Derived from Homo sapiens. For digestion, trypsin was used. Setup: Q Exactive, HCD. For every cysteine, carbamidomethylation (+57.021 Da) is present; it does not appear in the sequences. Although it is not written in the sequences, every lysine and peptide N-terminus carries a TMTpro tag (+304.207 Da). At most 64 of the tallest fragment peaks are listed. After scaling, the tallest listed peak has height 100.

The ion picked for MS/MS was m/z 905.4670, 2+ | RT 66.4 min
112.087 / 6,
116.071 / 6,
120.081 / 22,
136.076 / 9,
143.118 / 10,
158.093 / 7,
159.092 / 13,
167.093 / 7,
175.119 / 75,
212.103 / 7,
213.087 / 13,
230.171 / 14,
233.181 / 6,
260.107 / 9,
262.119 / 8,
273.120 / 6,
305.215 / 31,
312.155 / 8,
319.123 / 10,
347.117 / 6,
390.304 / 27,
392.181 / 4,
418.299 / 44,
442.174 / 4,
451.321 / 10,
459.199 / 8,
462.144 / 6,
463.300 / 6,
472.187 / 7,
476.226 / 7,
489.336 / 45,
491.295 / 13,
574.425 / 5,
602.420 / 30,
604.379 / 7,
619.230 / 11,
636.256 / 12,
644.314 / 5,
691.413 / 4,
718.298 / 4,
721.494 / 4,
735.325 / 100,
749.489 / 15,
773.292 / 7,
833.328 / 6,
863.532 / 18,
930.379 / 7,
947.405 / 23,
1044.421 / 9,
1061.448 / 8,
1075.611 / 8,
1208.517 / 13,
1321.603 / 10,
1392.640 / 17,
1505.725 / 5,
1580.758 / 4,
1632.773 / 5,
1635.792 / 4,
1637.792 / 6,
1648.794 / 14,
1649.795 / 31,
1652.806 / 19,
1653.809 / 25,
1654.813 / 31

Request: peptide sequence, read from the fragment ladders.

Since the precursor at m/z 905.4670 has charge 2+, its neutral mass is 1808.919 Da.

y ions in order from the C-terminus, measured from water plus a proton (19.018):
y1 175.119: +156.101 = R
y3 476.226: +301.107 = possibly D + W (order not shown)
y4 636.256: +160.030 = C(+57.02)
y5 735.325: +99.069 = V
y7 947.405: +212.080 = possibly D + P (order not shown)
y8 1061.448: +114.043 = N
y9 1208.517: +147.069 = F
y10 1321.603: +113.086 = L/I
y11 1392.640: +71.037 = A
MH+ exceeds the last y ion by 417.29, corresponding to L/I with the terminal +304.21

In the b series, reading runs from the N-terminus and begins at a proton (1.007):
b1 418.299: +417.292 = L/I with the terminal +304.21
b2 489.336: +71.037 = A
b3 602.420: +113.084 = L/I
b4 749.489: +147.069 = F
b5 863.532: +114.043 = N
b7 1075.611: +212.079 = possibly D + P (order not shown)

The steps fix LALFN{212.079}VC{301.107}R, where a mass stands for residues that they leave open. Any L could be I.

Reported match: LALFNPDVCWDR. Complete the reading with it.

The gap of 212.079 is PD, calculated 212.080.
The gap of 301.107 is WD, calculated 301.106.
The peptide's calculated mass is 1808.920 Da.

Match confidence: very strong, 99%
Labelled peaks:
175.12	y_1
476.23	y_3
636.26	y_4
735.33	y_5
947.41	y_7
1061.45	y_8
1208.52	y_9
1321.60	y_10
1392.64	y_11
418.30	b_1
489.34	b_2
602.42	b_3
749.49	b_4
863.53	b_5
1075.61	b_7
158.09	y_1-NH3
273.12	y_2-NH3
459.20	y_3-NH3
619.23	y_4-NH3
718.30	y_5-NH3
833.33	y_6-NH3
930.38	y_7-NH3
1044.42	y_8-NH3
390.30	a_1
574.43	a_3
721.49	a_4
212.10	int(NP)
213.09	int(PD)
260.11	int(VC)
262.12	int(FN)
312.16	int(PDV)
319.12	int(CW-CO)
347.12	int(CW)
462.14	int(CWD)
472.19	int(PDVC)
773.29	int(PDVCWD)
112.09	immonium R-NH3
120.08	immonium F
159.09	immonium W
305.22	cleaved tag